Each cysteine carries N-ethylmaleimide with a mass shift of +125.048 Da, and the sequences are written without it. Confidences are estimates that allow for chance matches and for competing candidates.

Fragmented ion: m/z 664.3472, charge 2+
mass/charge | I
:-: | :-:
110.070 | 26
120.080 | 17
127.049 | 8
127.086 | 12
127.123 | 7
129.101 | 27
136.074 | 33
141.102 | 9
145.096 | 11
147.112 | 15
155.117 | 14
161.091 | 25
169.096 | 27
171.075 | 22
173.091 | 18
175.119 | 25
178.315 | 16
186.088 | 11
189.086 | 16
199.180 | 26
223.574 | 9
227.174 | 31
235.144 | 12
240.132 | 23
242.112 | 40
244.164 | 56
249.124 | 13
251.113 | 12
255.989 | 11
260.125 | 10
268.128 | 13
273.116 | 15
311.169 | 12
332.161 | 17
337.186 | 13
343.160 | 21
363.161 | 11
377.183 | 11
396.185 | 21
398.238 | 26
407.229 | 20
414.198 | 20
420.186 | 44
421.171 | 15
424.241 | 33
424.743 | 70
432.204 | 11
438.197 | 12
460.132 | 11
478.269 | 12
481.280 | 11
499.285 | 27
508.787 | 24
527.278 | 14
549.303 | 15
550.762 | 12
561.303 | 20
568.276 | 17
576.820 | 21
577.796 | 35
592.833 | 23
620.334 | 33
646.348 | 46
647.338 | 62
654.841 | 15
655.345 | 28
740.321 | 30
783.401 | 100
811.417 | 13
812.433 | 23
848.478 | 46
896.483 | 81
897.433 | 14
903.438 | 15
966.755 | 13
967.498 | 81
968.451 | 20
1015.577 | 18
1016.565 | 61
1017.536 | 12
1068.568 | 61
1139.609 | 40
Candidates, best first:
#1 TSATALYAAAYPK: 99%
Calculated mass: 1326.6820 Da
Mass error: -1.6 ppm
Matched intensity: 37%
Bond coverage: 10 of 12
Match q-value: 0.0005
Measured neutral mass: 1326.680 Da
Order not shown by the fragments: T1-S2, T4-A5
Fragment matches: 783.401 -> y7 | 896.483 -> y8 | 1068.568 -> y10 | 244.164 -> y2 | 1139.609 -> y11 | 242.112 -> b3-H2O | 620.334 -> y6 | 136.074 -> imm. Y | 655.345 -> precursor-H2O^2 | 129.101 -> y1-H2O | 161.091 -> a2 | 171.075 -> b2-H2O | 343.160 -> b4-H2O | 407.229 -> y3 | 561.303 -> y11-H2O^2 | 414.198 -> b5-H2O | 332.161 -> internal AYP | 189.086 -> b2 | 147.112 -> y1 | 549.303 -> y5 | 527.278 -> b6-H2O | 478.269 -> y4 | 377.183 -> internal YAAA | 432.204 -> b5 | 260.125 -> b3

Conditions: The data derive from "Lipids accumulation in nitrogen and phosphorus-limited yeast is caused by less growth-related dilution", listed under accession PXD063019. The study covers Yarrowia lipolytica and Rhodotorula toruloides. Sample details: strain: IFO0880; material: cells; method: label-free data-dependent acquisition, Orbitrap Fusion Lumos. The digesting enzyme was trypsin. Method used for fragmentation: HCD.